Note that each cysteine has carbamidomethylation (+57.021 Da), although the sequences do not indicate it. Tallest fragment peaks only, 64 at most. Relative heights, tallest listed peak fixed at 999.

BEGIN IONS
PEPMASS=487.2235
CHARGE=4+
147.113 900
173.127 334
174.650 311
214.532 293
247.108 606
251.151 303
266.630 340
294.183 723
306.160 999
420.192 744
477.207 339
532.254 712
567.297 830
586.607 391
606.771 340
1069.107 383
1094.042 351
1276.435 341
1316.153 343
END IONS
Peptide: HSNYVHTMLEAMPEMR 90%
PTMs: none; Calculated monoisotopic mass: 1944.8645 Da; Share of listed intensity explained: 33%; Bonds covered: 4 of 15; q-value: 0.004; Species: Caenorhabditis elegans; Measured neutral mass: 1944.865 Da; Stretches of unproven order: H1-T7, M8-E10, A11-M12, P13-E14, M15-R16
Marked peaks: y2 306.160, b7^2 420.192, y4 532.254, y4^2 266.630, b10^2 606.771

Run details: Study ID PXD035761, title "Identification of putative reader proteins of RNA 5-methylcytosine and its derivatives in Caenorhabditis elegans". Taxon: Caenorhabditis elegans. Whole-worm lysate pulldown with biotinylated modified RNA baits; TCEP reduction, iodoacetamide alkylation, Lys-C/trypsin digestion, C18 desalting; nano RP-LC (50 cm EASY-Spray C18, 4 h gradient) on Q Exactive, DDA top-15 HCD; MaxQuant, iBAQ. Experimental condition: material: whole worm lysate, RNA bait pulldown; time: gravid adult; medium: NGM plates with E. coli HB101. Enzyme used for proteolysis: trypsin. Which instrument? Q Exactive. Fragment peaks have been charge-reduced to 1+ wherever their charge could be determined.